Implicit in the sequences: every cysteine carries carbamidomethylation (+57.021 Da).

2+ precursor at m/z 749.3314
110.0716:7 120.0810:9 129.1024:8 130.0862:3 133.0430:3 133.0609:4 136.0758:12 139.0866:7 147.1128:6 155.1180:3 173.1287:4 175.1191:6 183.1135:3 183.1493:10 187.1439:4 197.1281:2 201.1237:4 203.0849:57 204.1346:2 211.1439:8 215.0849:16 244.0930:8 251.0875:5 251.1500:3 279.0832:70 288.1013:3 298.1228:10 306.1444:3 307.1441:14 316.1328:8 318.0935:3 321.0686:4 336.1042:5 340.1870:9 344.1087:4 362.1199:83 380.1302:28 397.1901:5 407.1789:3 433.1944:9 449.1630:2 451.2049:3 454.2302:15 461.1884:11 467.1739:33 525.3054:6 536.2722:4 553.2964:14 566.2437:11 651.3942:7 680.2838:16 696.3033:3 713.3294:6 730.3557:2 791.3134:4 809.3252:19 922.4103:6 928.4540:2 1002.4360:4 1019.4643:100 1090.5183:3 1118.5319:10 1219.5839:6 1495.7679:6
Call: M(+15.99)MTVPLENVCCK
Estimated confidence: 0.35
Next best: M(+15.99)MTVPIENVCCK [0.35]; MM(+15.99)TVPLENVCCK [0.30]
Fragment annotation, assuming the first: 129.1024 y_1-H2O, 130.0862 y_1-NH3, 133.0430 imm(C(cam)), 147.1128 y_1, 173.1287 internal-TV-CO, 183.1135 internal-TV-H2O, 183.1493 internal-PL-CO, 197.1281 internal-VP, 201.1237 internal-TV, 211.1439 internal-PL, 215.0849 b_2-CH4SO, 244.0930 internal-EN, 251.0875 a_2, 279.0832 b_2, 307.1441 y_2, 316.1328 b_3-CH4SO, 321.0686 internal-CC, 340.1870 internal-PLE, 362.1199 b_3-H2O, 380.1302 b_3, 449.1630 y_3-H2O, 454.2302 internal-PLEN, 461.1884 b_4-H2O, 467.1739 y_3, 553.2964 internal-PLENV, 566.2437 y_4, 680.2838 y_5, 713.3294 internal-PLENVC, 791.3134 y_6-H2O, 809.3252 y_6, 922.4103 y_7, 1002.4360 y_8-NH3, 1019.4643 y_8, 1118.5319 y_9, 1219.5839 y_10

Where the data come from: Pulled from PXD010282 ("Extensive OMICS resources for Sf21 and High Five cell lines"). The study's record names Spodoptera frugiperda and Trichoplusia ni. Conditions of this sample: strain: Sf21; material: cells; extract: tryptic peptides, high pH reversed-phase prefractionated; method: MaxQuant Andromeda peak list, HCD FTMS. Digestion protease: trypsin. The peak lists were processed by MaxQuant, which moves fragments of known charge to their 1+ m/z.